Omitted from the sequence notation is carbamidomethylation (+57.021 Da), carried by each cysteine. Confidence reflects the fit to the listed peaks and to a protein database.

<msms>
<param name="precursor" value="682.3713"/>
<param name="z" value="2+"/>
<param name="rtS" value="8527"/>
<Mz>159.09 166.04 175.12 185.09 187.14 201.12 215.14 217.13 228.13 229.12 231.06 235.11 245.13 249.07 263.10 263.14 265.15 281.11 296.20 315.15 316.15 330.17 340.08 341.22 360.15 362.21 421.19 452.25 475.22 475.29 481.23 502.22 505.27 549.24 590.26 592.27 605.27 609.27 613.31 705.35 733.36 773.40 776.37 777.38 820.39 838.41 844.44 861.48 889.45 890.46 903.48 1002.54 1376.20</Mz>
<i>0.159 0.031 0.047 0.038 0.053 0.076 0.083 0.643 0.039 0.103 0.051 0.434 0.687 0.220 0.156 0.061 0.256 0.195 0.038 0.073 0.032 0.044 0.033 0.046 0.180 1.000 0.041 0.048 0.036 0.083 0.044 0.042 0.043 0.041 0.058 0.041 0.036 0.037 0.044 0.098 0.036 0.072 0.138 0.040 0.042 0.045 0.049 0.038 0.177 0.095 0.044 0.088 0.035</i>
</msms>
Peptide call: YAWQGVALLPFV (confidence 99%)
PTMs: none; Elemental formula: C69H98N14O15; Calculated monoisotopic mass: 1362.7336 Da; Error: -4.1 ppm; Intensity explained: 39%; Bond coverage: 7 of 11; Precursor neutral mass: 1362.728 Da; Specificity: one end was not made by the enzyme
Annotation: 265.15: y(2), 362.21: y(3), 475.29: y(4), 235.11: b(2), 421.19: b(3), 549.24: b(4), 776.37: b(7), 889.45: b(8), 1002.54: b(9), 228.13: internal GVA, 341.22: internal GVAL, 159.09: imm(W)

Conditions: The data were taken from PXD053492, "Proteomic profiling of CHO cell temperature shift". Material from Cricetulus griseus was analysed. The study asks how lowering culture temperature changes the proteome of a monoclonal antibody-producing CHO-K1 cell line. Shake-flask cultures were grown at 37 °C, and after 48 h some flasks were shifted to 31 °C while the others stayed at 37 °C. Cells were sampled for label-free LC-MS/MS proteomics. Sample details: strain: CHO-K1 (monoclonal antibody producing); material: cells; medium: SFM-II; treatment: temperature shift to 31 °C. For digestion, trypsin was used. Acquired on Orbitrap Eclipse with HCD.